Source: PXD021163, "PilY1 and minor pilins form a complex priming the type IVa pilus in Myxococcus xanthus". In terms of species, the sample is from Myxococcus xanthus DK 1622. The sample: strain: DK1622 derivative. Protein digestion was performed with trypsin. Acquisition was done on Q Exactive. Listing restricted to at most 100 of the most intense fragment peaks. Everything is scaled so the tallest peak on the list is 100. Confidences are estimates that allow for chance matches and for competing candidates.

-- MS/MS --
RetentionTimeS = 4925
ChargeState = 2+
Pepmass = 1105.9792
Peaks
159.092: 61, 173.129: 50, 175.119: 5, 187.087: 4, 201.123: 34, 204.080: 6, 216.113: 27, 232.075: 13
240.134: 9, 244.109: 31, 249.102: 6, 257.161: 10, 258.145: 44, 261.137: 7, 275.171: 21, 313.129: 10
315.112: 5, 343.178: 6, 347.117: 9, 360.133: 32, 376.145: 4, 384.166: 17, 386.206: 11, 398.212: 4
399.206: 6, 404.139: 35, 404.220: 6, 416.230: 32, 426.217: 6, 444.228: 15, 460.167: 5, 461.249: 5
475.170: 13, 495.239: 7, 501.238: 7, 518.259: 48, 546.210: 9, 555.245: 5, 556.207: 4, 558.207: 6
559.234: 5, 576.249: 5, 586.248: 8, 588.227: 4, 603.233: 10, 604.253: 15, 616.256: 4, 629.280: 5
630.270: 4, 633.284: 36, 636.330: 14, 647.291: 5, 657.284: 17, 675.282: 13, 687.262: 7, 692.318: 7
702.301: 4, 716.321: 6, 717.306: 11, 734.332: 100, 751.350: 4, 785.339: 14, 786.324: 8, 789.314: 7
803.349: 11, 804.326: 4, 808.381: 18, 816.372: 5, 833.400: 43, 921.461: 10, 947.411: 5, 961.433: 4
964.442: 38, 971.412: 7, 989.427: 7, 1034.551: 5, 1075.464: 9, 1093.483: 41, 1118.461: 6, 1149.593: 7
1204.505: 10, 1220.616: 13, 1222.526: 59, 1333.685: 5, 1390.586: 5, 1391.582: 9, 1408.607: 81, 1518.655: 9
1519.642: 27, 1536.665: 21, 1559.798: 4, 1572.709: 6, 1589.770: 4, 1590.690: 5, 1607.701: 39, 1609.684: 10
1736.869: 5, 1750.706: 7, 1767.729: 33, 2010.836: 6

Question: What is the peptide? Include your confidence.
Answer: {"TVGWC[Carbamidomethyl]AQWEEMVTDNEQK": 0.99}

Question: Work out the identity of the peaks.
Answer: 275.171 [y2], 518.259 [y4], 633.284 [y5], 734.332 [y6], 833.400 [y7], 964.442 [y8], 1093.483 [y9], 1222.526 [y10], 1408.607 [y11], 1536.665 [y12], 1607.701 [y13], 1767.729 [y14], 2010.836 [y16], 201.123 [b2], 258.145 [b3], 444.228 [b4], 604.253 [b5], 803.349 [b7], 989.427 [b8], 257.161 [y2-H2O], 386.206 [y3-H2O], 616.256 [y5-NH3], 716.321 [y6-H2O], 717.306 [y6-NH3], 816.372 [y7-NH3], 947.411 [y8-NH3], 1075.464 [y9-H2O], 1204.505 [y10-H2O], 1390.586 [y11-H2O], 1391.582 [y11-NH3], 1518.655 [y12-H2O], 1519.642 [y12-NH3], 1750.706 [y14-NH3], 240.134 [b3-H2O], 426.217 [b4-H2O], 586.248 [b5-H2O], 657.284 [b6-H2O], 785.339 [b7-H2O], 786.324 [b7-NH3], 971.412 [b8-H2O], 173.129 [a2], 416.230 [a4], 961.433 [a8], 204.080 [internal C[Carbamidomethyl]A-CO], 216.113 [internal GW-CO], 232.075 [internal C[Carbamidomethyl]A], 244.109 [internal GW], 343.178 [internal VGW], 347.117 [internal WC[Carbamidomethyl]], 360.133 [internal C[Carbamidomethyl]AQ], 404.139 [internal GWC[Carbamidomethyl]], 460.167 [internal TDNE], 546.210 [internal WC[Carbamidomethyl]AQ], 159.092 [imm. W]

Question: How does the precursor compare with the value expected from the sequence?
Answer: Theoretical m/z = 1105.9777, thus error = +1.4 ppm.

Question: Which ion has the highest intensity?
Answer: For m/z 734.332, the assignment is y6: the last 6 residues (TDNEQK), charge 1+.